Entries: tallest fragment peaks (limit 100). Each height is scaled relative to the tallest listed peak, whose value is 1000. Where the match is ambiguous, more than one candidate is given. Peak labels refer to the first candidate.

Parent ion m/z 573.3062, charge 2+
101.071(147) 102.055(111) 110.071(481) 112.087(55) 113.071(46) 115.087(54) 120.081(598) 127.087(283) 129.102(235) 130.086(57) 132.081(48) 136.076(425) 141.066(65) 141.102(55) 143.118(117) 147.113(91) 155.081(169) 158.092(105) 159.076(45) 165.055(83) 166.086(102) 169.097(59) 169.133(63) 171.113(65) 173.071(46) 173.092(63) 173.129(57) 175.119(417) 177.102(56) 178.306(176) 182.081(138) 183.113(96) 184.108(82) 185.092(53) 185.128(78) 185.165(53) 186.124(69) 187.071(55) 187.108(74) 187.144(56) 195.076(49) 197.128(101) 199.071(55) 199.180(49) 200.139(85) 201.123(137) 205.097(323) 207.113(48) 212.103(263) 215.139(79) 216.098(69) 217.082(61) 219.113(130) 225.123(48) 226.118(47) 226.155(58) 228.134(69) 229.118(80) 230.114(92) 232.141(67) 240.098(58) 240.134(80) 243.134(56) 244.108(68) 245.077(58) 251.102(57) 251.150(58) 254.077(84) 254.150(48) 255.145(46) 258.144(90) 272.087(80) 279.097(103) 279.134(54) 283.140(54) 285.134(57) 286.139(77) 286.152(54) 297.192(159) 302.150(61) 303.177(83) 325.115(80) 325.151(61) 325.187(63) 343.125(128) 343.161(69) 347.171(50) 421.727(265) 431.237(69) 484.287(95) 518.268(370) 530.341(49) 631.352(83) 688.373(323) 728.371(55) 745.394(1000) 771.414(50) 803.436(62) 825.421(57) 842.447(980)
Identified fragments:
175.119 y1
232.141 y2
303.177 y3
431.237 y4
518.268 y5
631.352 y6
688.373 y7
745.394 y8
842.447 y9
421.727 y9++
205.097 b2
158.092 y1-NH3
728.371 y8-NH3
286.152 b3-H2O
825.421 b9-H2O
177.102 a2
212.103 int(PGG)
228.134 int(GGL)
240.134 int(GLS-H2O)
254.150 int(GVP)
258.144 int(GLS)
325.187 int(PGGL)
101.071 immonium Q
112.087 immonium R-NH3
120.081 immonium F
First choice: FGVPGGLSQAGR
Estimated confidence: 99%
Calculated monoisotopic mass: 1144.5989 Da
Intensity explained: 46%
Bonds covered: 10 of 11
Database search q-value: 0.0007
Species: Scylla paramamosain

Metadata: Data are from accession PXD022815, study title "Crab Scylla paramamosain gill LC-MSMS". Biological source: Scylla paramamosain. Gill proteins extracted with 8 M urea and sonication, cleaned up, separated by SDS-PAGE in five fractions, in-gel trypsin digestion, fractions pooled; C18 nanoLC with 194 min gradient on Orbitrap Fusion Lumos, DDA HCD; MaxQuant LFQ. Digest: trypsin. These are HCD spectra acquired on Orbitrap Fusion Lumos.